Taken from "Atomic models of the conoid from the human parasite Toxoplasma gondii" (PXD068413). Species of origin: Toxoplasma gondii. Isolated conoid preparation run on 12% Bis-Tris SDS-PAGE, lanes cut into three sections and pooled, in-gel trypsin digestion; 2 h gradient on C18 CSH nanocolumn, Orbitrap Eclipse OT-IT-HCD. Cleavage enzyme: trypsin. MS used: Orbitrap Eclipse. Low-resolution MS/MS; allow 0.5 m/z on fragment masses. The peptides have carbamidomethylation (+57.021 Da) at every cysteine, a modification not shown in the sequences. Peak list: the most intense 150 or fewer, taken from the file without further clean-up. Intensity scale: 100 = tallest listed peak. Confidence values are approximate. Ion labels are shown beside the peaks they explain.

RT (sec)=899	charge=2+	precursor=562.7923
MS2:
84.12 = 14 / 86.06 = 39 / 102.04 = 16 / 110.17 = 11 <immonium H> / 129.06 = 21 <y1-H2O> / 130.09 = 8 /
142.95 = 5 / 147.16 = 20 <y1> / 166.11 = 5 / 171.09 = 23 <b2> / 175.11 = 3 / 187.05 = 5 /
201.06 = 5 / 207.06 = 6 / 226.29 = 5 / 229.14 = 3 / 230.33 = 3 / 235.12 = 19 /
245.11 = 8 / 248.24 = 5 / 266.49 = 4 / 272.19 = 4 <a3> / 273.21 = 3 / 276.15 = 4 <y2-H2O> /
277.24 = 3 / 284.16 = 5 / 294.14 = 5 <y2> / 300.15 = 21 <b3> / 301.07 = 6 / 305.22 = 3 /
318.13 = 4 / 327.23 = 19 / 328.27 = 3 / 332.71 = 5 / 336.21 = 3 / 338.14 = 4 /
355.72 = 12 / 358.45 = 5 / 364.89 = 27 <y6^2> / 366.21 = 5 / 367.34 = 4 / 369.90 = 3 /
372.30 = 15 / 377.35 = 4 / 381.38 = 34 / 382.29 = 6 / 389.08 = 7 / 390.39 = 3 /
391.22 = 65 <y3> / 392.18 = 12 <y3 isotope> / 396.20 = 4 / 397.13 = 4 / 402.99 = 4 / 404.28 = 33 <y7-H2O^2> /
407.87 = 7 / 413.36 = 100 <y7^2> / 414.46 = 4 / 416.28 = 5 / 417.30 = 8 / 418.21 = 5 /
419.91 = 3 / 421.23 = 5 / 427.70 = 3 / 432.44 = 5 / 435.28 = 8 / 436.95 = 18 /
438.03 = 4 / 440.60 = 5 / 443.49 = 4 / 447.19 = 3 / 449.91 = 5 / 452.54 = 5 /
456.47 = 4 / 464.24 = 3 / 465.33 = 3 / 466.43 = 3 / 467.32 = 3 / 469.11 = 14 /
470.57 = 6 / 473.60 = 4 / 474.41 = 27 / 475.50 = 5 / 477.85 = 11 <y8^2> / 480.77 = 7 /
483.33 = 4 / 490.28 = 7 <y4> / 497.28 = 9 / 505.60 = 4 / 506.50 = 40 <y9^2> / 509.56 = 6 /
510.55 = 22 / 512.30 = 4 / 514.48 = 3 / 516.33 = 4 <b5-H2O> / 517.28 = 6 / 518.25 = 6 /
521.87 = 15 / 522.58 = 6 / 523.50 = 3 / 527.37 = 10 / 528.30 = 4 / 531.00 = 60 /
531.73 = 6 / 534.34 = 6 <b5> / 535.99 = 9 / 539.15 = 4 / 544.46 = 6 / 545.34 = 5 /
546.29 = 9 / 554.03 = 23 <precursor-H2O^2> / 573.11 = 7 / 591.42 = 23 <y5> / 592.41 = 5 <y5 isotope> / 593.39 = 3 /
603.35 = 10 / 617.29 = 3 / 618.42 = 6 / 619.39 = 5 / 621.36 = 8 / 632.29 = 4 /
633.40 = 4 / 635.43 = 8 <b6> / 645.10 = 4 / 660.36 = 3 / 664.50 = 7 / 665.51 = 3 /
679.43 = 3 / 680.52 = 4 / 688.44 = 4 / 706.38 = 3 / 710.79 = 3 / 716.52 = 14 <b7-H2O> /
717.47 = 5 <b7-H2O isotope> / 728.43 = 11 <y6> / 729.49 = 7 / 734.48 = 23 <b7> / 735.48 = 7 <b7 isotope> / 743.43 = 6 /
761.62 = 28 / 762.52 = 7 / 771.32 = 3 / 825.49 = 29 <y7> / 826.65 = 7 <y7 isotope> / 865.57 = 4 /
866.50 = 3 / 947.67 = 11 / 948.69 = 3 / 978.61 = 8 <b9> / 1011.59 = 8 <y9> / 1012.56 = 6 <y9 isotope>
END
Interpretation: IGEPHTVPM[Oxidation]K, probability 99%
Modified residues: oxidation on M9
Molecular formula: C49H81N13O15S
Precursor mass error: +0.4 ppm
Share of listed intensity explained: 41%
Protein: Small ribosomal subunit protein uS5 (RPS2, A0A125YUG3)
Species: Toxoplasma gondii
Precursor neutral mass: 1123.570 Da
Stretches of unproven order: none